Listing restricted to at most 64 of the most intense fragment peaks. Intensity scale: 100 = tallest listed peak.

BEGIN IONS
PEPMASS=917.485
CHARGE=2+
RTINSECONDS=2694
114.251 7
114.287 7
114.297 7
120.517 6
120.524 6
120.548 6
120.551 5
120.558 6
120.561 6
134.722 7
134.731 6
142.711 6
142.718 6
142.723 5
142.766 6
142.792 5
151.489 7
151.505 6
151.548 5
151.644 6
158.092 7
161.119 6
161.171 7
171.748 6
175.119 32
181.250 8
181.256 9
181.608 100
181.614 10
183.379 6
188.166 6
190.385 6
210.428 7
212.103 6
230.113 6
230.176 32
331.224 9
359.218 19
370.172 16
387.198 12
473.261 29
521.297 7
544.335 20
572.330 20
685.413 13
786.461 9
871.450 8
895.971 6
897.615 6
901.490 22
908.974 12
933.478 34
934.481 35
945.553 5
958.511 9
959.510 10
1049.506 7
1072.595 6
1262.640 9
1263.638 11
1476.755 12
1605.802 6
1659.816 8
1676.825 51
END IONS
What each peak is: {"175.119": "y1", "387.198": "y3", "933.478": "y8", "1262.640": "y11", "359.218": "b1", "473.261": "b2", "572.330": "b3", "685.413": "b4", "786.461": "b5", "901.490": "b6", "958.511": "b7", "1659.816": "b13", "158.092": "y1-NH3", "370.172": "y3-NH3", "331.224": "a1", "544.335": "a3", "908.974": "parent-NH3++", "934.481": "y8 iso1", "959.510": "b7 iso1", "1263.638": "y11 iso1"}
Sequences that fit:
* [+229.1629]-ENVLTDGIQTFPDR - high, 99%
Formula: C77[13C]4H129N20[15N]O27
Bonds covered: 9 of 13
Protein's organism: Escherichia coli
Order taken from the database: I8-F11, P12-D13

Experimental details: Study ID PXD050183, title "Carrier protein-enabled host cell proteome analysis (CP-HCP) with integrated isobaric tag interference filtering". The sample material stems from Escherichia coli. Experimental condition: strain: DH5-alpha; material: cell lysate digest; medium: LB broth. Enzyme: trypsin. Run on Orbitrap Fusion, fragmented with HCD.